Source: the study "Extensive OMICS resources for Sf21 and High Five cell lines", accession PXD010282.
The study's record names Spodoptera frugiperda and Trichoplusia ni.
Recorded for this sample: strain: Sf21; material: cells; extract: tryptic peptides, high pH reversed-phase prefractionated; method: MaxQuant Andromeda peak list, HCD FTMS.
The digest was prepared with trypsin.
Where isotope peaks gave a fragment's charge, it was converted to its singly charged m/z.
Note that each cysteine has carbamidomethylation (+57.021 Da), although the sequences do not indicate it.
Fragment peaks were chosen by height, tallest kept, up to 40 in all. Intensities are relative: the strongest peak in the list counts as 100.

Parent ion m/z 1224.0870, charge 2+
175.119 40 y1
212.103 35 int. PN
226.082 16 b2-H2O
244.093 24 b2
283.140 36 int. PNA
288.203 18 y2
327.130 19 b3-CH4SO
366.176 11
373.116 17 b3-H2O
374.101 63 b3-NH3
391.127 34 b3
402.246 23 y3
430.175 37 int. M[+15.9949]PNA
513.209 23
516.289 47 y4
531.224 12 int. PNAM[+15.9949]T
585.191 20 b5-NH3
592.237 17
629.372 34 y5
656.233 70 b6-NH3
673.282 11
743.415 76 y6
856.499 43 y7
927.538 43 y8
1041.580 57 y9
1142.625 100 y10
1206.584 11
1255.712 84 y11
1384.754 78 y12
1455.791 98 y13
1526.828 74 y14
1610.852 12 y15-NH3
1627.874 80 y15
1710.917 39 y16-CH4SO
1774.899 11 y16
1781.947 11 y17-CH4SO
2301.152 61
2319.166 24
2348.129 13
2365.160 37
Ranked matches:
1. QDM[+15.9949]PNAM[+15.9949]TAAELTNALNLNNLR [near certain, 99%]
Bond coverage: 18 of 21; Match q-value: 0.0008; Order taken from the database: Q1-D2, P4-A6